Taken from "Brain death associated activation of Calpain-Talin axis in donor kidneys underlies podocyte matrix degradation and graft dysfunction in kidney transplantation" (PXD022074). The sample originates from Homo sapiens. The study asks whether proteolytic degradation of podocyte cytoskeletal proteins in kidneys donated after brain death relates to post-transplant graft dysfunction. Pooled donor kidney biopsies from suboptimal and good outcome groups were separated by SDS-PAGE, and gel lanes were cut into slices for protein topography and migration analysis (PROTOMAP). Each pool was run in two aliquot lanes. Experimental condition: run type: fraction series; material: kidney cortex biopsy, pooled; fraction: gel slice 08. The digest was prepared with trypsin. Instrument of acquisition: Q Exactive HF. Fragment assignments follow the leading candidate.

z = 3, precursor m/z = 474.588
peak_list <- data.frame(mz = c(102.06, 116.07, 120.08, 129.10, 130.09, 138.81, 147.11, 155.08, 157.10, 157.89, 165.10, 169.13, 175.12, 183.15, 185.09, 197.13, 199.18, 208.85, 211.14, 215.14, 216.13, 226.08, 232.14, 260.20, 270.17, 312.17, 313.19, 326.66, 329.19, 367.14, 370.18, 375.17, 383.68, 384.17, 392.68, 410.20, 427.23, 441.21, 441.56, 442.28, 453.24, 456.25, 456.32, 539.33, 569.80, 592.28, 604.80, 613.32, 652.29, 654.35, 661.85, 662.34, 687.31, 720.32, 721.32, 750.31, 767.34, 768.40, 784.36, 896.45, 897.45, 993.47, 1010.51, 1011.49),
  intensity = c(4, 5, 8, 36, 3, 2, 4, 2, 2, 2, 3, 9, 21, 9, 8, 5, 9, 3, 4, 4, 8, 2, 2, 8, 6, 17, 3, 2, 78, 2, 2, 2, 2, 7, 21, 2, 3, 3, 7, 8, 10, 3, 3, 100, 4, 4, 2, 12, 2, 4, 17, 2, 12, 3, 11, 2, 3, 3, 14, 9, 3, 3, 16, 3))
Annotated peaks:
- 539.33: y5
- 329.19: y3
- 175.12: y1
- 312.17: y3-NH3
- 661.85: y12 2+
- 1010.51: y9
- 613.32: y11 2+
- 169.13: a2
- 183.15: internal PL-CO
- 896.45: y8
- 185.09: internal PS
- 216.13: internal SK
- 442.28: y4
- 441.56: y12 3+
- 270.17: y5 2+
- 197.13: b2
- 654.35: b6
- 569.80: y10 2+
- 211.14: internal PL
- 993.47: y9-NH3
- 313.19: internal PSK
- 165.10: y3 2+
- 427.23: internal PSKN
- 768.40: b7
- 157.10: internal PS-CO
- 155.08: internal PG
- 232.14: y2
- 604.80: y11-NH3 2+
Match: VPSKNQNDPLPGR - secure, 99%
Molecular formula: C60H100N20O20
Monoisotopic mass: 1420.7423 Da
Protein match: Cold shock domain-containing protein E1 (CSDE1, O75534)
Protein positions: 274-286
Organism: Homo sapiens
Residues the ladder does not order: none